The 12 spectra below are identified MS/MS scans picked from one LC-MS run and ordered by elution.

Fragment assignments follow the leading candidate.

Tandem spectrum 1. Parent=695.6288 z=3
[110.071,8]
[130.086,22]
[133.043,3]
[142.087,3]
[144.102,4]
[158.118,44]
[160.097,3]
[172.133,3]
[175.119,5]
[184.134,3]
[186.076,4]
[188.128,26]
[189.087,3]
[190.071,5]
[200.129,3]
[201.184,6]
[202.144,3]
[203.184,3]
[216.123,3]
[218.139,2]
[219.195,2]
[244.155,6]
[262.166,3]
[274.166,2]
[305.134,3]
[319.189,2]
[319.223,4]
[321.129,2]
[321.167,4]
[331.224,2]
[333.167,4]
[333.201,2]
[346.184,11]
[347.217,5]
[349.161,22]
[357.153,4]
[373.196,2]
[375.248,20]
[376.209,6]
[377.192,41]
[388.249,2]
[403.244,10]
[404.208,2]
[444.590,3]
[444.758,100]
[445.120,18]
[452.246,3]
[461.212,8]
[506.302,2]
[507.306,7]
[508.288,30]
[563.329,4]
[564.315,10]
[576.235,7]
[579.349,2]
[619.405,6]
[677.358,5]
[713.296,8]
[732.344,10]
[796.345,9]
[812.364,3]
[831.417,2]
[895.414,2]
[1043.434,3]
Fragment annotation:
  175.119 y1
  346.184 y3
  461.212 y4
  576.235 y5
  713.296 y6
  357.153 y6++
  812.364 y7
  1043.434 y9
  452.246 b1
  796.345 b5
  895.414 b6
  732.344 b5-CH4SO
  831.417 b6-CH4SO
  110.071 immonium H
  133.043 immonium C(cam)
Leading candidate: (+304.21)-M(+15.99)GGDDVM(+15.99)AC(+57.02)VHDDNGR
Est. probability: 0.90
Precursor error: -0.9 ppm
Intensity explained: 16%
Backbone bonds with an ion: 10 of 15
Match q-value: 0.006

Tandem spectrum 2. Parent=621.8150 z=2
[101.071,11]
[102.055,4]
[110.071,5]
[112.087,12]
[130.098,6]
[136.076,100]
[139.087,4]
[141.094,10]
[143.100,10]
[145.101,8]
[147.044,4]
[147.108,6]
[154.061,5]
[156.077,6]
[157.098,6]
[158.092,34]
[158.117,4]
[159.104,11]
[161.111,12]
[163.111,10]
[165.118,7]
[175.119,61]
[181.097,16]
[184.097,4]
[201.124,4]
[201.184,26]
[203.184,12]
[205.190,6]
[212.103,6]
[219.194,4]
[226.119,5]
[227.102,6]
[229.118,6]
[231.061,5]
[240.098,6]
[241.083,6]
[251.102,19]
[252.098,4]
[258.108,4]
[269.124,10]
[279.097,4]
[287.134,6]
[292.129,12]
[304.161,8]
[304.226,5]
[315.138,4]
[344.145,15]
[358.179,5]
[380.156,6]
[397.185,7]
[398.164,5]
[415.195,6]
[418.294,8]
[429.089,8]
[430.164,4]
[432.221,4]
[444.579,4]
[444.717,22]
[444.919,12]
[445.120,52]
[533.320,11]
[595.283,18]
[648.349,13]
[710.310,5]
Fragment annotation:
  175.119 y1
  304.161 y2
  432.221 y3
  595.283 y4
  710.310 y5
  418.294 b1
  533.320 b2
  648.349 b3
  158.092 y1-NH3
  287.134 y2-NH3
  415.195 y3-NH3
  101.071 immonium Q
  102.055 immonium E
  112.087 immonium R-NH3
  136.076 immonium Y
Leading candidate: (+304.21)-LDDYQER
Est. probability: 0.99
Precursor error: -3.2 ppm
Intensity explained: 41%
Backbone bonds with an ion: 6 of 6
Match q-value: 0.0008

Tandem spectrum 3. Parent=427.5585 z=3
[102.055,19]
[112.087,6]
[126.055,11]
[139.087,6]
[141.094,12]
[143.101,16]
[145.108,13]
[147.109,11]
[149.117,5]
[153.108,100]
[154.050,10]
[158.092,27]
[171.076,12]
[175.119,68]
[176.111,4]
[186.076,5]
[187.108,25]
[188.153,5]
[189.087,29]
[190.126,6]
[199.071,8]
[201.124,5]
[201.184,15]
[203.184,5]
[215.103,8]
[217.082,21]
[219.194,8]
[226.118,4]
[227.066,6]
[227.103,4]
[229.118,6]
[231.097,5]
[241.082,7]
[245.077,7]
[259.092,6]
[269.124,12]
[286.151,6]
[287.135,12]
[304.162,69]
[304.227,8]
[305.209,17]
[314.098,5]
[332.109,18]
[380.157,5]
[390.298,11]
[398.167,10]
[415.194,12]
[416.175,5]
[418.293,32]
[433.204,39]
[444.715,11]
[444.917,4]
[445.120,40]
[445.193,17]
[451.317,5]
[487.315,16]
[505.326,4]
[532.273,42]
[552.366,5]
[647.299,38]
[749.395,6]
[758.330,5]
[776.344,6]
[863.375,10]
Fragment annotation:
  175.119 y1
  304.162 y2
  433.204 y3
  532.273 y4
  647.299 y5
  776.344 y6
  863.375 y7
  418.293 b1
  505.326 b2
  749.395 b4
  158.092 y1-NH3
  286.151 y2-H2O
  287.135 y2-NH3
  415.194 y3-H2O
  416.175 y3-NH3
  758.330 y6-H2O
  487.315 b2-H2O
  390.298 a1
  187.108 int DV-CO
  189.087 int SE-CO
  199.071 int SE-H2O
  201.124 int VE-CO
  215.103 int DV
  217.082 int SE
  227.066 int ED-H2O
  229.118 int VE
  231.097 int EE-CO
  241.082 int EE-H2O
  245.077 int ED
  259.092 int EE
  314.098 int SED-H2O
  332.109 int SED
  102.055 immonium E
  112.087 immonium R-NH3
  305.209 intact tag
Leading candidate: (+304.21)-ISEDVEER
Est. probability: 0.99
Precursor error: -2.0 ppm
Intensity explained: 62%
Backbone bonds with an ion: 7 of 7
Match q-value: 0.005

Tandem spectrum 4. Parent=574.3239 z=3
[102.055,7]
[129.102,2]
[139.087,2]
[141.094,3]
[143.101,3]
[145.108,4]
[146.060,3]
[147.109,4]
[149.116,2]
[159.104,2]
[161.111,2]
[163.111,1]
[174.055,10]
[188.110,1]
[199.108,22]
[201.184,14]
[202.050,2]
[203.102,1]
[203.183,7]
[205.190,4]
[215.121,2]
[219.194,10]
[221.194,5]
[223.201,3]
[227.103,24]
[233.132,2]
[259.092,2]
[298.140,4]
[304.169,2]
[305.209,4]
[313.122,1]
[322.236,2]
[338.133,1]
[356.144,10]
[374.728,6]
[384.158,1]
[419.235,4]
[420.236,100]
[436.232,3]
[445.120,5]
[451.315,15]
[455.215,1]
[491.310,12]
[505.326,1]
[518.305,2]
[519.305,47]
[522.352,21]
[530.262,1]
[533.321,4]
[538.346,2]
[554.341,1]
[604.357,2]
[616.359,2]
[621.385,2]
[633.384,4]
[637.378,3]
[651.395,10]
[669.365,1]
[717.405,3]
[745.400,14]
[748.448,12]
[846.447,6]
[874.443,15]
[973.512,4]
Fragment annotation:
  451.315 y1
  522.352 y2
  651.395 y3
  748.448 y4
  374.728 y4++
  420.236 b1
  519.305 b2
  616.359 b3
  745.400 b4
  874.443 b5
  973.512 b6
  505.326 y2-NH3
  633.384 y3-H2O
  491.310 a2
  717.405 a4
  846.447 a5
  199.108 int PE-CO
  227.103 int PE
  259.092 int EE
  298.140 int PEA
  338.133 int PEE-H2O
  356.144 int PEE
  455.215 int VPEE
  102.055 immonium E
  305.209 intact tag
Leading candidate: (+304.21)-DVPEEVPEAK(+304.21)
Est. probability: 0.99
Precursor error: -0.3 ppm
Intensity explained: 73%
Backbone bonds with an ion: 9 of 9
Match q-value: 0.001
Protein: Nucleosome assembly protein 1-like 3 (Nap1l3, Q924R9)
Position in protein: 211-220

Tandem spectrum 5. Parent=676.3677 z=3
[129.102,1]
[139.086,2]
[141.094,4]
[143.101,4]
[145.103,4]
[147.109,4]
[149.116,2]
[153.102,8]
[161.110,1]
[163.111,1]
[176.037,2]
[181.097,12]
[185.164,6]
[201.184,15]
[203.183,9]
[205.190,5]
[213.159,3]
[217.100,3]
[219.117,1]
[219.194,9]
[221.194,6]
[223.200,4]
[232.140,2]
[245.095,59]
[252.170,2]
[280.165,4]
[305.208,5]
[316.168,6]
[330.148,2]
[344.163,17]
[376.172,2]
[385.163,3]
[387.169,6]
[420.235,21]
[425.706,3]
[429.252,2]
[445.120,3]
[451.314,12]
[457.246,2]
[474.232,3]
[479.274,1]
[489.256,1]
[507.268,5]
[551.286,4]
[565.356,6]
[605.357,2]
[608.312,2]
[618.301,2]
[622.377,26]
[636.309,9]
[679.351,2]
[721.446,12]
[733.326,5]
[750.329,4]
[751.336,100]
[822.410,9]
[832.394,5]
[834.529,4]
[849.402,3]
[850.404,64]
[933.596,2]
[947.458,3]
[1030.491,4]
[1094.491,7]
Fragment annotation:
  451.314 y1
  565.356 y2
  622.377 y3
  721.446 y4
  834.529 y5
  933.596 y6
  420.235 b1
  507.268 b2
  636.309 b3
  751.336 b4
  850.404 b5
  947.458 b6
  1094.491 b7
  605.357 y3-NH3
  489.256 b2-H2O
  618.301 b3-H2O
  733.326 b4-H2O
  832.394 b5-H2O
  1030.491 b7-CH4SO
  479.274 a2
  608.312 a3
  822.410 a5
  185.164 int VL-CO
  213.159 int VL
  217.100 int PM(+15.99)-CO
  245.095 int PM(+15.99)
  344.163 int VPM(+15.99)
  457.246 int PM(+15.99)VL
  305.208 intact tag
Leading candidate: (+304.21)-DSEDVPM(+15.99)VLVGNK(+304.21)
Est. probability: 0.99
Precursor error: -2.6 ppm
Intensity explained: 73%
Backbone bonds with an ion: 12 of 12
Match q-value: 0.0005
Protein: GTPase KRas (Kras, P08644)
Position in protein: 105-117

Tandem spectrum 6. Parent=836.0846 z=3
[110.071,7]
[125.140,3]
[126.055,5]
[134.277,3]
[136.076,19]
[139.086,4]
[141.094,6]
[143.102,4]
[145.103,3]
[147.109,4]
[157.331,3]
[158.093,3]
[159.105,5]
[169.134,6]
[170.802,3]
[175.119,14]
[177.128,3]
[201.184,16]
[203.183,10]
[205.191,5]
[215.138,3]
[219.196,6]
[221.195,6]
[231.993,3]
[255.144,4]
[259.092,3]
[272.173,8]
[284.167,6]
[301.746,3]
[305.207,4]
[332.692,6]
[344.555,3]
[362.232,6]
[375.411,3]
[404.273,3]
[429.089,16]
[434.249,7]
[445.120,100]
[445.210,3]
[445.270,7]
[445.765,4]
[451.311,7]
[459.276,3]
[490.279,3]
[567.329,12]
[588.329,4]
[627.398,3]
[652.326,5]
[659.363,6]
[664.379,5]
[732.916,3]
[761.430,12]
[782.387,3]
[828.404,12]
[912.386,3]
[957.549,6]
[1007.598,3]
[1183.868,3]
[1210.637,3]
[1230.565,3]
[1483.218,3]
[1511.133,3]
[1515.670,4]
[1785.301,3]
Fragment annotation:
  175.119 y1
  272.173 y2
  567.329 y5
  284.167 y5++
  664.379 y6
  332.692 y6++
  761.430 y7
  957.549 y9
  362.232 b1
  828.404 b5
  158.093 y1-NH3
  255.144 y2-NH3
  136.076 immonium Y
  305.207 intact tag
Leading candidate: (+304.21)-GYTSDLNYDSEPVPPPPTPR
Est. probability: 0.90
Precursor error: -0.4 ppm
Intensity explained: 27%
Backbone bonds with an ion: 8 of 19
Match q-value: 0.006
Protein: Low-density lipoprotein receptor-related protein (Lrp6, A0A0G2K0H3)
Position in protein: 1553-1572

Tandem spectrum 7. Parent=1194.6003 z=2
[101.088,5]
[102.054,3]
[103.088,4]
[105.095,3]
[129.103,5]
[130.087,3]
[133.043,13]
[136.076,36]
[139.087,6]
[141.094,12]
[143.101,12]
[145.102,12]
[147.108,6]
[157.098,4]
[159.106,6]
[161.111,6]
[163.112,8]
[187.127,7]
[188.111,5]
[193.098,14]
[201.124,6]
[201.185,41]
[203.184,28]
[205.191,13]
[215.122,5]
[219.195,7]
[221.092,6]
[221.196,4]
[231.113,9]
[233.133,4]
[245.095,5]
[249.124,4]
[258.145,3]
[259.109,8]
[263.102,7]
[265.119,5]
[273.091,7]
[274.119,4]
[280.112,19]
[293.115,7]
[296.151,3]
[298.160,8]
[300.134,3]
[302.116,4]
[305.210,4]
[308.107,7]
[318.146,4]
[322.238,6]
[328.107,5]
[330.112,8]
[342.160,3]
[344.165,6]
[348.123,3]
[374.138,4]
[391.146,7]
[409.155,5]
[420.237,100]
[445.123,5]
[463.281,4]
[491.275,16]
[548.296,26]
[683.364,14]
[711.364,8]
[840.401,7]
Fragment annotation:
  420.237 b1
  491.275 b2
  548.296 b3
  711.364 b4
  840.401 b5
  463.281 a2
  683.364 a4
  391.146 int C(+57.02)FT-H2O
  409.155 int C(+57.02)FT
  102.054 immonium E
  133.043 immonium C(cam)
  136.076 immonium Y
  305.210 intact tag
Leading candidate: (+304.21)-DAGYEFDIC(+57.02)FTSVQK(+304.21)
Est. probability: 0.90
Precursor error: -2.9 ppm
Intensity explained: 39%
Backbone bonds with an ion: 5 of 14
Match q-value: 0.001
Protein: Phosphoglycerate mutase 1 (Pgam1, P25113)
Position in protein: 47-61

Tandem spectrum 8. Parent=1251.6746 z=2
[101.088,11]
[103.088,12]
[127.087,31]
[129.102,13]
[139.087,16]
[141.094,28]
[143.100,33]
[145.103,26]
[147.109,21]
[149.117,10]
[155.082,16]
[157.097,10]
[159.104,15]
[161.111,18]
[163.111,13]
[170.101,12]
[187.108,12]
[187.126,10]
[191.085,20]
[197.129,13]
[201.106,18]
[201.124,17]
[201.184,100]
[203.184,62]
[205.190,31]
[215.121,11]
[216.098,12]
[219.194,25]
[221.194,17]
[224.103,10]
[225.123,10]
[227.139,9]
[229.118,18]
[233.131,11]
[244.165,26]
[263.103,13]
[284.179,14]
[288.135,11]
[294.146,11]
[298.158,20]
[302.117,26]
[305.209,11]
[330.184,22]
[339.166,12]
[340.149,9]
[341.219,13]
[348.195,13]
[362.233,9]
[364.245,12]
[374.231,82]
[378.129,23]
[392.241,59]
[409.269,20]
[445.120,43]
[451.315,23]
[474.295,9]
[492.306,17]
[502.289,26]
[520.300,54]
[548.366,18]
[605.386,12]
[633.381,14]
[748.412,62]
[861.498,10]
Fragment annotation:
  451.315 y1
  548.366 y2
  392.241 b1
  520.300 b2
  633.381 b3
  748.412 b4
  861.498 b5
  502.289 b2-H2O
  364.245 a1
  492.306 a2
  605.386 a3
  216.098 int ASG
  339.166 int SGPP
  378.129 int FDD
  305.209 intact tag
Leading candidate: (+304.21)-SQLDLFDDVGTFASGPPK(+304.21)
Est. probability: 0.90
Precursor error: +3.3 ppm
Intensity explained: 26%
Backbone bonds with an ion: 7 of 17
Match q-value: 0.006

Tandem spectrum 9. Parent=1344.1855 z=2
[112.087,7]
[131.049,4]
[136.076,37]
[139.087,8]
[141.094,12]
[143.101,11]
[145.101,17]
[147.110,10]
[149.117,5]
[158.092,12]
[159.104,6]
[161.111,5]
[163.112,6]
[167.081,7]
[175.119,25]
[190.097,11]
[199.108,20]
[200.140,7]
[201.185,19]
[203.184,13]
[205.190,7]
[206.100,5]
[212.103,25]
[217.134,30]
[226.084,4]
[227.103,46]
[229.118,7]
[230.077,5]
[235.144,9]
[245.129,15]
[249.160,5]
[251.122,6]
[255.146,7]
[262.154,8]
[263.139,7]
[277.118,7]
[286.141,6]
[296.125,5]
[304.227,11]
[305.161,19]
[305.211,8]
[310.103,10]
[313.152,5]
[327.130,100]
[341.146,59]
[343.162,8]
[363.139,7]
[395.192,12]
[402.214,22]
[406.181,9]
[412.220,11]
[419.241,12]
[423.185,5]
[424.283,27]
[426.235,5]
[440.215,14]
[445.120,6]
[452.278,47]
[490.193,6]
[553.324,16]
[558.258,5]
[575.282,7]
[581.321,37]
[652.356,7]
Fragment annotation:
  175.119 y1
  419.241 y3
  452.278 b1
  581.321 b2
  652.356 b3
  158.092 y1-NH3
  305.161 y2-NH3
  402.214 y3-NH3
  424.283 a1
  553.324 a2
  286.141 int VEG
  327.130 int PND
  341.146 int PEN
  343.162 int NDL
  440.215 int PNDL
  490.193 int YPND
  112.087 immonium R-NH3
  136.076 immonium Y
  305.211 intact tag
Leading candidate: (+304.21)-FEAYPNDLYVEGLPENIPFR
Est. probability: 0.90
Precursor error: -0.8 ppm
Intensity explained: 51%
Backbone bonds with an ion: 5 of 19
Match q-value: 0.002
Protein: General transcription factor II-I (Gtf2i, Q5U2Y1)
Position in protein: 476-495

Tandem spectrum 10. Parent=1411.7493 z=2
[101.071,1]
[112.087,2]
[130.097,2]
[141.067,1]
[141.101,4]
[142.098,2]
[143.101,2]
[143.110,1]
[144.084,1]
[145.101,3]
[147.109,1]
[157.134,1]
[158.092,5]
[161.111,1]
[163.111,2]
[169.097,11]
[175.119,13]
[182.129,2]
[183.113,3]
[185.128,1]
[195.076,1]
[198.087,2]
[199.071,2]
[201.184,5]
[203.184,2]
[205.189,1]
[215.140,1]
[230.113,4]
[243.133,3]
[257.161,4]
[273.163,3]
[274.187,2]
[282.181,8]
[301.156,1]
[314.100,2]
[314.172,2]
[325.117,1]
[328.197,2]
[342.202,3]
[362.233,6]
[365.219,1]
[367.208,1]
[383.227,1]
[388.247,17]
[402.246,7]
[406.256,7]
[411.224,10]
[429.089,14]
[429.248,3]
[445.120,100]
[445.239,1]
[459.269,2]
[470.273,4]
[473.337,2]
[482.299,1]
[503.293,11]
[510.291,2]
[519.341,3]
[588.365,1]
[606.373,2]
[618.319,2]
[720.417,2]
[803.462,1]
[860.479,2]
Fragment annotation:
  175.119 y1
  274.187 y2
  402.246 y3
  503.293 y4
  618.319 y5
  406.256 b1
  519.341 b2
  606.373 b3
  720.417 b4
  158.092 y1-NH3
  257.161 y2-NH3
  588.365 b3-H2O
  803.462 b5-CH4SO
  860.479 b6-CH4SO
  101.071 immonium Q
  112.087 immonium R-NH3
Leading candidate: (+304.21)-TLSNM(+15.99)GILPALEVILGM(+15.99)DDTQVR
Est. probability: 0.90
Precursor error: -1.1 ppm
Intensity explained: 21%
Backbone bonds with an ion: 9 of 22
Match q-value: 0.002
Protein: SMEK homolog 1 (Ppp4r3a, A0A8I6AS21)
Position in protein: 356-378

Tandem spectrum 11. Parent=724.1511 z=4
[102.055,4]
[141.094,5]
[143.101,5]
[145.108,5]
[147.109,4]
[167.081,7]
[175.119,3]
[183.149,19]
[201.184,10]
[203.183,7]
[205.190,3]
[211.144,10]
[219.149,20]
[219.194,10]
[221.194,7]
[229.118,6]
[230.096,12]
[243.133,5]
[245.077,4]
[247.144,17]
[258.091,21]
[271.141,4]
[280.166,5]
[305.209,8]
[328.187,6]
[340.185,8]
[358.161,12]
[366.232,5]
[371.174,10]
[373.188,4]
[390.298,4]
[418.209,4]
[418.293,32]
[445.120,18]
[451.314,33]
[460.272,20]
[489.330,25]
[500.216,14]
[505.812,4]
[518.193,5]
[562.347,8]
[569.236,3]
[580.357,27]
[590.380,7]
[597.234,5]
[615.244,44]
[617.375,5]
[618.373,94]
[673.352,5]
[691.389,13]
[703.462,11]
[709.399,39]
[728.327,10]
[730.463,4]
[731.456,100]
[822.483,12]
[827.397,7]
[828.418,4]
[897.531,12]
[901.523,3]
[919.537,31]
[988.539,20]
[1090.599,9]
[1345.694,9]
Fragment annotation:
  451.314 y1
  580.357 y2
  709.399 y3
  822.483 y4
  919.537 y5
  460.272 y5++
  1090.599 y7
  418.293 b1
  489.330 b2
  618.373 b3
  731.456 b4
  988.539 b6
  1345.694 b9
  562.347 y2-H2O
  691.389 y3-H2O
  901.523 y5-H2O
  390.298 a1
  590.380 a3
  703.462 a4
  183.149 int LP-CO
  211.144 int LP
  219.149 int VF-CO
  229.118 int DL
  230.096 int PC(+57.02)-CO
  243.133 int EL
  245.077 int ED
  247.144 int VF
  258.091 int PC(+57.02)
  271.141 int VGN
  328.187 int DLV
  340.185 int ELP
  358.161 int LED
  371.174 int LPC(+57.02)
  418.209 int FVGN
  500.216 int ELPC(+57.02)
  518.193 int C(+57.02)LED
  615.244 int PC(+57.02)LED
  728.327 int PC(+57.02)LEDL
  102.055 immonium E
  305.209 intact tag
Leading candidate: (+304.21)-LAELPC(+57.02)LEDLVFVGNPLEEK(+304.21)
Est. probability: 0.99
Precursor error: -0.5 ppm
Intensity explained: 83%
Backbone bonds with an ion: 12 of 19
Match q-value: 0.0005
Protein: Dynein axonemal light chain 1 (Dnal1, A0A096MJZ0)
Position in protein: 136-155

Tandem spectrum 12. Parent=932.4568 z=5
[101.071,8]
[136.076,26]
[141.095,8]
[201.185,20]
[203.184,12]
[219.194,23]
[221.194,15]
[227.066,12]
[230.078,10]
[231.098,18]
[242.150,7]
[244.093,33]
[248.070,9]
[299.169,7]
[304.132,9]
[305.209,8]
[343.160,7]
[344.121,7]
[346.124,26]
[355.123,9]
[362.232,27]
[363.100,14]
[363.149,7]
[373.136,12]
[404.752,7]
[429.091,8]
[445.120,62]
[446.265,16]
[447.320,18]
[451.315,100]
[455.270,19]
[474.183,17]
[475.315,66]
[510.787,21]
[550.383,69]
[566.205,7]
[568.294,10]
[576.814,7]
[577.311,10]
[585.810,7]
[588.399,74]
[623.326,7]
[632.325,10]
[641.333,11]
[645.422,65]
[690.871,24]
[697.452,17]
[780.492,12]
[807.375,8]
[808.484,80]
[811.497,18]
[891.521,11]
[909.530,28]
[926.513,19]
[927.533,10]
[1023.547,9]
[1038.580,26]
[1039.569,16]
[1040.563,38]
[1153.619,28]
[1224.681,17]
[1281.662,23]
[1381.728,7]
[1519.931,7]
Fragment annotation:
  451.315 y1
  550.383 y2
  697.452 y3
  811.497 y4
  926.513 y5
  1040.563 y6
  1224.681 y8
  362.232 b1
  475.315 b2
  588.399 b3
  645.422 b4
  808.484 b5
  909.530 b6
  1038.580 b7
  1281.662 b9
  1023.547 y6-NH3
  891.521 b6-H2O
  447.320 a2
  780.492 a5
  230.078 int ND
  231.098 int TE
  242.150 int AGI
  244.093 int DQ
  248.070 int SC(+57.02)
  299.169 int ALN
  343.160 int DQV
  344.121 int NDN
  346.124 int TED
  355.123 int EDQ-H2O
  363.100 int SC(+57.02)D
  373.136 int EDQ
  474.183 int TEDQ
  101.071 immonium Q
  136.076 immonium Y
  305.209 intact tag
  1039.569 b7 iso1
Leading candidate: (+304.21)-GILGYTEDQVVSC(+57.02)DFNSNSHSSTFDAGAGIALNDNFVK(+304.21)
Est. probability: 0.90
Precursor error: -0.3 ppm
Intensity explained: 71%
Backbone bonds with an ion: 15 of 37
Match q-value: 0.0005

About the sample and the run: The sample under study is from Rattus rattus. The sample: material: INS-1E insulinoma cells; strain: INS-1E. enzyme=trypsin. Tandem mass spectra were obtained on LTQ Orbitrap Velos by means of HCD fragmentation.